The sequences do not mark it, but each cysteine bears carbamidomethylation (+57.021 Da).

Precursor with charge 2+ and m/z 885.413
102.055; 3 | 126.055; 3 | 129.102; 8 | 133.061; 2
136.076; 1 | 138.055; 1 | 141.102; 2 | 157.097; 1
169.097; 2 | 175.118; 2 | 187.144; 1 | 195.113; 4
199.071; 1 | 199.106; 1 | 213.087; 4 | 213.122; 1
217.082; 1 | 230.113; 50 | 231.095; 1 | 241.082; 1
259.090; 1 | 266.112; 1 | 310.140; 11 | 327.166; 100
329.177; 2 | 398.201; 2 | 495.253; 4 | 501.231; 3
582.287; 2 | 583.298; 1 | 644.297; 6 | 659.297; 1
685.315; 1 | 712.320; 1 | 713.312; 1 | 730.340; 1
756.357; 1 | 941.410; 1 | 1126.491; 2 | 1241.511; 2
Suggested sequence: TQVGSGEAVTEESPAPPN (confident, 99%)
Theoretical neutral mass: 1768.8115 Da; Intensity explained: 88%; Cleavages seen: 10 of 17; Protein: Neurofascin (NFASC, O94856); Location: 1011-1028; Protein's organism: Homo sapiens; Stretches of unproven order: T1-Q2, G4-E7, T10-E12
Labelled peaks: 102.055 [imm E]; 129.102 [internal-VG-CO]; 133.061 [y1]; 141.102 [internal-PA-CO]; 157.097 [internal-VG]; 169.097 [internal-PA]; 195.113 [internal-PP]; 199.071 [internal-ES-H2O]; 213.087 [b2-NH3]; 217.082 [internal-ES]; 230.113 [b2]; 231.095 [internal-TE]; 241.082 [internal-EE-H2O]; 259.090 [internal-EE]; 310.140 [y3-NH3]; 327.166 [y3]; 329.177 [b3]; 398.201 [y4]; 495.253 [y5]; 582.287 [y6]; 659.297 [b7]; 712.320 [b8-H2O]; 713.312 [b8-NH3]; 730.340 [b8]; 941.410 [y9]

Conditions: Biological source: Homo sapiens. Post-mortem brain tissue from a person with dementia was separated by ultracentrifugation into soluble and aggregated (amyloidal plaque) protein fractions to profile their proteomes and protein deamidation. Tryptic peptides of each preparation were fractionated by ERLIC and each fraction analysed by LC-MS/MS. Which fragmentation method? HCD.